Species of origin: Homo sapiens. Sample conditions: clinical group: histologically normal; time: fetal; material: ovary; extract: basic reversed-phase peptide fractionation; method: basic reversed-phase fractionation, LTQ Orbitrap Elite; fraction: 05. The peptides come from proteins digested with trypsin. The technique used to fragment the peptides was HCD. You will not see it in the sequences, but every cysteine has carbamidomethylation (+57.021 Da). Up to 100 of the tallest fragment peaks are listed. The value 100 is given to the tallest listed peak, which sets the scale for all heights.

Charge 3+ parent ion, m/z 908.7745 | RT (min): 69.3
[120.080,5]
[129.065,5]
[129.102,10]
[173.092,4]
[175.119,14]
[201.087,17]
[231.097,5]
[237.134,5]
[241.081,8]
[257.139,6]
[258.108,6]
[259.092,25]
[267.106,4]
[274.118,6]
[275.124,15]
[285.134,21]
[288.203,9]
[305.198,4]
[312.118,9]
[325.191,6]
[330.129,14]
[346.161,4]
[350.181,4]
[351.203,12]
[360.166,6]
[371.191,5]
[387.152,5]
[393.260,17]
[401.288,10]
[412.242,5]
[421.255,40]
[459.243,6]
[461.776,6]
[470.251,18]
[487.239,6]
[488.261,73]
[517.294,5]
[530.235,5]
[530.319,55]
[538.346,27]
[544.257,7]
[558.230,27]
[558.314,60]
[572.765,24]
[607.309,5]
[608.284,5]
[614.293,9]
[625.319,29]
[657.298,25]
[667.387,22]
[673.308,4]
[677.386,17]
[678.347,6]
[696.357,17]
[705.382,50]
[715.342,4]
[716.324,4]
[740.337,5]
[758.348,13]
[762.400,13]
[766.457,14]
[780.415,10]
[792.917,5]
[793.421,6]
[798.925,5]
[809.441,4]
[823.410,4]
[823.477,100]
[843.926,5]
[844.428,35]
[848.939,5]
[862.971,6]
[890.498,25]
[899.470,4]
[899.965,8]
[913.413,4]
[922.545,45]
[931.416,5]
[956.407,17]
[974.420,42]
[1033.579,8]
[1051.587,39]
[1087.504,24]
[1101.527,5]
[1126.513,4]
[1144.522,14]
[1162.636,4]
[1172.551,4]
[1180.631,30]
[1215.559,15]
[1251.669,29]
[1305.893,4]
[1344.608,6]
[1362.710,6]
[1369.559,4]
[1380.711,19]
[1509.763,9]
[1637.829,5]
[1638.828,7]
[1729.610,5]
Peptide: (carb)-TFEHVTSEIGAEEAEEVGVEHLLR
Probability correct: 99%
Mods: carbamylation on the N-terminus
Molecular formula: C117H182N32O43
Precursor mass error: -0.8 ppm
Cleavages seen: 19 of 23
Observed mass: 2723.302 Da
Order not fixed by the main ion series: T1-H4, S7-E8
Interpreted peaks: immonium F at 120.08, int. GA at 129.07, int. AE-CO at 173.09, y1+ at 175.12, int. AE at 201.09, int. EE-CO at 231.10, int. HV at 237.13, int. EE-H2O at 241.08, int. GAE at 258.11, int. EE at 259.09, int. EH at 267.11, b2-H2O+ at 274.12, y2+ at 288.20, int. AEE-H2O at 312.12, y5-H2O++ at 325.19, int. AEE at 330.13, int. EIGA at 371.19, int. GAEE at 387.15, y3+ at 401.29, y7++ at 412.24, y8++ at 461.78, y9-H2O++ at 517.29, a4+ at 530.24, y4+ at 538.35, b9++ at 544.26, b4+ at 558.23, b10++ at 572.77, b11++ at 608.28, b5+ at 657.30, y5+ at 667.39, b6-H2O+ at 740.34, b6+ at 758.35, y6+ at 766.46, y7+ at 823.48, y8+ at 922.55, b8-H2O+ at 956.41, b8+ at 974.42, y9-H2O+ at 1033.58, y9+ at 1051.59, b9+ at 1087.50, b10-H2O+ at 1126.51, b10+ at 1144.52, y10+ at 1180.63, b11+ at 1215.56, y11+ at 1251.67, b12+ at 1344.61, y12-H2O+ at 1362.71, y12+ at 1380.71, y13+ at 1509.76